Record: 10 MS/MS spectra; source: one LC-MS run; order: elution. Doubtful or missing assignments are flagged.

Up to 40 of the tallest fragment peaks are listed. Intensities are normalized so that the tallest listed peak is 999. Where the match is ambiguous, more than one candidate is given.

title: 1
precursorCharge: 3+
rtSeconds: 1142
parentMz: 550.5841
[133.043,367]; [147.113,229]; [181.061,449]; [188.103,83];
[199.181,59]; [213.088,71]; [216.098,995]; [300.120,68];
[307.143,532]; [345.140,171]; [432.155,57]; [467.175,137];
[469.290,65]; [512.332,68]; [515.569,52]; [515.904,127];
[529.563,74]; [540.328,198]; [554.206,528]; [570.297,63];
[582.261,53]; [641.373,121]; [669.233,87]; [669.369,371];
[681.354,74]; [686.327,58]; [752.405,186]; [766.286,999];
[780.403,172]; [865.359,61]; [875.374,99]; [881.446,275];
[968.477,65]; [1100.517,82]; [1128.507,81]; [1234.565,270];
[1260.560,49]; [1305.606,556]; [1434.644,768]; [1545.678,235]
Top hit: SQEAGGRVVPDSC[Carbamidomethyl]C[Carbamidomethyl]K
Confidence in the match: 0.99
Error: +0.4 ppm
Peak annotations: 133.043 [immonium C(cam)]; 147.113 [y1]; 188.103 [a2]; 213.088 [int(PD)]; 216.098 [b2]; 300.120 [int(PDS)]; 307.143 [y2]; 345.140 [b3]; 467.175 [y3]; 554.206 [y4]; 669.233 [y5]; 686.327 [b7]; 766.286 [y6]; 865.359 [y7]; 1234.565 [y11]; 1305.606 [y12]; 1434.644 [y13]; 1545.678 [y14-17]

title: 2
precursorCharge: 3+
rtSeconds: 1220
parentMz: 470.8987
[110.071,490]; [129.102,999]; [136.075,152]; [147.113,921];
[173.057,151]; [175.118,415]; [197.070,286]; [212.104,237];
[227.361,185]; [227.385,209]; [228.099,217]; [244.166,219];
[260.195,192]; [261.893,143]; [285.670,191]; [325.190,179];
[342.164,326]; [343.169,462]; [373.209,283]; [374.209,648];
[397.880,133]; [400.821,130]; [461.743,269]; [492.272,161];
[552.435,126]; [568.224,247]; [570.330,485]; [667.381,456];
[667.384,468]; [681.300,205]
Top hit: no reliable match

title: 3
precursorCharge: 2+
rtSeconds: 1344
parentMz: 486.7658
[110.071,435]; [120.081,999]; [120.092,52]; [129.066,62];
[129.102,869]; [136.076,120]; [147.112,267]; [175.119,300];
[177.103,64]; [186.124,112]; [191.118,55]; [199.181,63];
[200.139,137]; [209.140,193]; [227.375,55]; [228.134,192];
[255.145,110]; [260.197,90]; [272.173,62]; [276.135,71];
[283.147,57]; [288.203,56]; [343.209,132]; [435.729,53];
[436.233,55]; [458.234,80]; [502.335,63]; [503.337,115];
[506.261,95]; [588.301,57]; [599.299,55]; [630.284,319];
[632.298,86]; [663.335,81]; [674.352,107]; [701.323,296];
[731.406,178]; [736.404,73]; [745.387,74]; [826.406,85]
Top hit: HVTFNQVK
Confidence in the match: 0.30
Peak annotations: 110.071 [immonium H]; 120.081 [immonium F]; 129.102 [y1-18]; 147.112 [y1]; 209.140 [a2]; 599.299 [b5]; 736.404 [y6]; 826.406 [b7]

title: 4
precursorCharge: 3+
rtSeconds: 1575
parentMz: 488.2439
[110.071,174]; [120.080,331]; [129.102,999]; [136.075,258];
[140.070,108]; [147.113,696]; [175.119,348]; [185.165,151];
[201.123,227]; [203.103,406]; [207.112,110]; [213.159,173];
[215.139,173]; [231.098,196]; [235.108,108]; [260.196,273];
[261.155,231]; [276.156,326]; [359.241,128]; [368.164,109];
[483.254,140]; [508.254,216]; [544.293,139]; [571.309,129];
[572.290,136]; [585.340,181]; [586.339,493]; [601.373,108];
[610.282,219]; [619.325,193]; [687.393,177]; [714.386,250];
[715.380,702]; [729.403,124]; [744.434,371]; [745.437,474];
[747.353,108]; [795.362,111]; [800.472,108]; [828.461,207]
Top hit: AKEELPGQSFDNK
Confidence in the match: 0.90
Error: -0.1 ppm
Peak annotations: 120.080 [immonium F]; 129.102 [y1-18]; 147.113 [y1]; 261.155 [y2]; 571.309 [b5]; 610.282 [y5]; 795.362 [y7]

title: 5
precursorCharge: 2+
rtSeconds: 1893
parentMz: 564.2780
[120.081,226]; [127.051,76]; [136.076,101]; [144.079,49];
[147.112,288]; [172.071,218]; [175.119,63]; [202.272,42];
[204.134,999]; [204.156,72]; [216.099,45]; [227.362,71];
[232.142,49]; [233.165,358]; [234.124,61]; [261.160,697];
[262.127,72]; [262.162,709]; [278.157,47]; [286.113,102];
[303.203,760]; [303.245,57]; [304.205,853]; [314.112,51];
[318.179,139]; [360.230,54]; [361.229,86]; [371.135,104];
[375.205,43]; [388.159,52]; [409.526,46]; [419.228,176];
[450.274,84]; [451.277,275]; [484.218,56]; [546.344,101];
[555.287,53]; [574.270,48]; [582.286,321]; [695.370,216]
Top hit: GNNFLYTNGK
Confidence in the match: 0.99
Error: +0.6 ppm
Peak annotations: 120.081 [immonium F]; 136.076 [immonium Y]; 144.079 [a2]; 147.112 [y1]; 172.071 [b2]; 204.134 [y2]; 286.113 [b3]; 318.179 [y3]; 419.228 [y4]; 582.286 [y5]; 695.370 [y6]

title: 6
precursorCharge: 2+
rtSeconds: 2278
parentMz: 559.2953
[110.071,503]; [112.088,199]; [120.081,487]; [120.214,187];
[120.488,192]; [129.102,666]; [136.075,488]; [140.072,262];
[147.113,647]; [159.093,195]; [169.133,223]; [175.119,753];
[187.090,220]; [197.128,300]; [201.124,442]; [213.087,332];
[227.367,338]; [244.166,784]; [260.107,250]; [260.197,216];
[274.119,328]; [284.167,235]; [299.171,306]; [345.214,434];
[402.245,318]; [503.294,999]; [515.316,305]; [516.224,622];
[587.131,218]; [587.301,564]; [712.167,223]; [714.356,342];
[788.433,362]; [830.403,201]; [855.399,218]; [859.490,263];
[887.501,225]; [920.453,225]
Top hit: unassigned

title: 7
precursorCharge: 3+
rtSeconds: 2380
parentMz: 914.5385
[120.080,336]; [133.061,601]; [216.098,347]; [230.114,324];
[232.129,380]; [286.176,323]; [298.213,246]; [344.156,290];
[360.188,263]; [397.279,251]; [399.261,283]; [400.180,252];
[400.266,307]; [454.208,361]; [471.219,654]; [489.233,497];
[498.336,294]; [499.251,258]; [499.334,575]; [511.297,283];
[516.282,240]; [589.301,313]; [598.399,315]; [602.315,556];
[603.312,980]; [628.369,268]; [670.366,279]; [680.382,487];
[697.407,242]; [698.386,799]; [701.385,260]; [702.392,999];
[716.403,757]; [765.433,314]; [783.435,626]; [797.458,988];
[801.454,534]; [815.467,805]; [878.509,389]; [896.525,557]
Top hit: not identified

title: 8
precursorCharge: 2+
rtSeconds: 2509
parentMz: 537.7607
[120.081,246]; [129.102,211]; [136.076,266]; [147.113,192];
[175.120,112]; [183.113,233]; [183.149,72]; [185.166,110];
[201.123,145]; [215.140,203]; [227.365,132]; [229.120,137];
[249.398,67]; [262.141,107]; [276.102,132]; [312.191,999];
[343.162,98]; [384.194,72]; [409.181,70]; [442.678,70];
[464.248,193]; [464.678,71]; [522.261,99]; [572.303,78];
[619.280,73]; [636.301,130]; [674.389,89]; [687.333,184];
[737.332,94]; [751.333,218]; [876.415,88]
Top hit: [Gln->pyro-Glu]-QVLDNLM[Oxidation]DK
Confidence in the match: 0.99
Error: +0.5 ppm
Peak annotations: 129.102 [y1-18]; 147.113 [y1]; 183.113 [a2]; 262.141 [y2]; 343.162 [int(LDN)]; 409.181 [y3]; 522.261 [y4]; 572.303 [y5-64]; 619.280 [y5-17]; 636.301 [y5]; 687.333 [y6-64]; 751.333 [y6]

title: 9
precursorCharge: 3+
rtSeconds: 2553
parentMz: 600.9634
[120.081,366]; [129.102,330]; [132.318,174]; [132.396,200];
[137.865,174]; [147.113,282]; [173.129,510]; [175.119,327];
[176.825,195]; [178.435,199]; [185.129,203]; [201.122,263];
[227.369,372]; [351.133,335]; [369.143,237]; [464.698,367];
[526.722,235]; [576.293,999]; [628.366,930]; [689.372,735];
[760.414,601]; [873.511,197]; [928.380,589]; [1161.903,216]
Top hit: M[Oxidation]TVHEGQELALGC[Carbamidomethyl]LAR
Confidence in the match: 0.90
Error: +1.4 ppm
Peak annotations: 173.129 [int(TV-28)]; 175.119 [y1]; 185.129 [int(LA)]; 201.122 [int(TV)]; 464.698 [b8^2]; 576.293 [y5]; 689.372 [y6]; 760.414 [y7]; 873.511 [y8]; 928.380 [b8]

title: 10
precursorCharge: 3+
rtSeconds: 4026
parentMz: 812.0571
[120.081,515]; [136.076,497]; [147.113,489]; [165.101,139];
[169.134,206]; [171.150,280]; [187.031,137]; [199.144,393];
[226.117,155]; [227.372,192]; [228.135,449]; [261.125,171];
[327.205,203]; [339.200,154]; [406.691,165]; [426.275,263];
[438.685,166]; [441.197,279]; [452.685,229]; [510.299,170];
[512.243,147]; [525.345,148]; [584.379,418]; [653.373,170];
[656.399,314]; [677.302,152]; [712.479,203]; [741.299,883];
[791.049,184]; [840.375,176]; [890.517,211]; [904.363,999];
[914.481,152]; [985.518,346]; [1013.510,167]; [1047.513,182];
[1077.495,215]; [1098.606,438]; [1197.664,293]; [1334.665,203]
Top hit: [Gln->pyro-Glu]-QRNPM[Oxidation]DYPVEDAFC[Carbamidomethyl]KPQLVK
Confidence in the match: 0.90
Error: +1.5 ppm
Peak annotations: 120.081 [immonium F]; 136.076 [immonium Y]; 147.113 [y1]; 226.117 [int(PQ)]; 261.125 [int(YP)]; 441.197 [int(PVED)]; 452.685 [b7^2]; 584.379 [y5]; 677.302 [b6-64]; 712.479 [y6]; 741.299 [b6]; 904.363 [b7]; 1334.665 [y11]

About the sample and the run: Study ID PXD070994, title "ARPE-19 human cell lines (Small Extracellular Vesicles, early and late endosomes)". The sample originates from Homo sapiens. Sample conditions: strain: ARPE-19; material: small extracellular vesicles. Proteins were proteolysed with trypsin. Instrument used: Q Exactive HF.